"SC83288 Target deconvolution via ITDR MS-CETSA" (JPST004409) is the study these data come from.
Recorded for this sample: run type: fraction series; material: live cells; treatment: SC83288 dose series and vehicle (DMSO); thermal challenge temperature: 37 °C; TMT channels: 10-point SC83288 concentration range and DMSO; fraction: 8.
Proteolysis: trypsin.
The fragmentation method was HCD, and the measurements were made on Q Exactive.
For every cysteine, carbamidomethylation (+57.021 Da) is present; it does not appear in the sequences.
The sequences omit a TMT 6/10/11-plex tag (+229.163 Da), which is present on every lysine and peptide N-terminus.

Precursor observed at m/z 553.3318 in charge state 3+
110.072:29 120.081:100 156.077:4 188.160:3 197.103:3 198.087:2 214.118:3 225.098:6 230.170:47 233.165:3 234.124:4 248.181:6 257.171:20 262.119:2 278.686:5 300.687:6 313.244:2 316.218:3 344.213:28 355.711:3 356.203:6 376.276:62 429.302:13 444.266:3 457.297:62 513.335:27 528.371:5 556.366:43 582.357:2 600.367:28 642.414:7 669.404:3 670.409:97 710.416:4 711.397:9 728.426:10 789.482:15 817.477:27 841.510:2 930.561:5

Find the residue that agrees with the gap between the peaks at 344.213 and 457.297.
The residue matching the gap of 113.084 is leucine or isoleucine (L/I), residue mass 113.084.

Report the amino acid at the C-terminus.
Lysine [K].

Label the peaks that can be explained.
120.081 imm. F, 670.409 b4, 376.276 y1, 457.297 b2, 230.170 intact tag, 556.366 b3, 110.072 imm. H, 344.213 b1, 600.367 y3, 817.477 b5, 513.335 y2, 257.171 y2 2+, 789.482 a5, 429.302 a2, 728.426 y4, 711.397 y4-NH3, 642.414 a4, 225.098 internal SH, 300.687 y3 2+, 356.203 y4-NH3 2+, 930.561 b6, 528.371 a3, 234.124 internal NF-CO, 710.416 y4-H2O, 197.103 internal SH-CO, 316.218 a1, 355.711 y4-H2O 2+, 214.118 internal VN, 582.357 y3-H2O, 841.510 y5, 262.119 internal NF

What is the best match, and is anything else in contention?
NLVNFLQSHK, 99%

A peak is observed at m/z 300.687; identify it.
m/z 300.687 is due to y3 2+, that is, the last 3 residues (SHK), charge 2+.

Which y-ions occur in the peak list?
y1, y2, y3, y4 and y5.

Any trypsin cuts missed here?
Missed cleavages: none.